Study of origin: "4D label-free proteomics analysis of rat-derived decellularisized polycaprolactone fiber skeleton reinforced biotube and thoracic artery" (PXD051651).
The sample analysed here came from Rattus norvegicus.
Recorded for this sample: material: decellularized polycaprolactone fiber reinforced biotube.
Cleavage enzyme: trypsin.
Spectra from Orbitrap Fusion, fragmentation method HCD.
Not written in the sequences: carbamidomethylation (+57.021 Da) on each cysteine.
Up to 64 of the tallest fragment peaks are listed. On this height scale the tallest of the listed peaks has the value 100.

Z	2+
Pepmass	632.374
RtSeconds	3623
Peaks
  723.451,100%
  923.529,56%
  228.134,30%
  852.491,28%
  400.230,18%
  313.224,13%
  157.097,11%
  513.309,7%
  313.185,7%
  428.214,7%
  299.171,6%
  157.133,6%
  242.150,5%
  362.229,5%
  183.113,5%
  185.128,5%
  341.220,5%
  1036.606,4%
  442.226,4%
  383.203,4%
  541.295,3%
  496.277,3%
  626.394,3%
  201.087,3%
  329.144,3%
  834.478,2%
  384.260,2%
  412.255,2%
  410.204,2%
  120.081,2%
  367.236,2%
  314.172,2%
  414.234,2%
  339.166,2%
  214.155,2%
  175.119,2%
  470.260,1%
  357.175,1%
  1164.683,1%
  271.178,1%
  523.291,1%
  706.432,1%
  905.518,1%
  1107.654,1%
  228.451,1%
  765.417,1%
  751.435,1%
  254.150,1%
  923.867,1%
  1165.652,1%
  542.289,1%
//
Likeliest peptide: VGAIAEPLLPGAR
Confidence: near certain
PTMs: none
Organism: Rattus norvegicus
Order not fixed by the main ion series: P10-A12
Ion assignments:
m/z 175.119: y1
m/z 400.230: y4
m/z 513.309: y5
m/z 626.394: y6
m/z 723.451: y7
m/z 362.229: y7 2+
m/z 852.491: y8
m/z 923.529: y9
m/z 1036.606: y10
m/z 1107.654: y11
m/z 1164.683: y12
m/z 157.097: b2
m/z 228.134: b3
m/z 341.220: b4
m/z 412.255: b5
m/z 541.295: b6
m/z 751.435: b8
m/z 383.203: y4-NH3
m/z 706.432: y7-NH3
m/z 834.478: y8-H2O
m/z 905.518: y9-H2O
m/z 523.291: b6-H2O
m/z 313.224: a4
m/z 384.260: a5
m/z 157.133: int(AI-CO)
m/z 185.128: int(AI)
m/z 201.087: int(AE)
m/z 242.150: int(GAI)
m/z 313.185: int(GAIA)
m/z 314.172: int(IAE)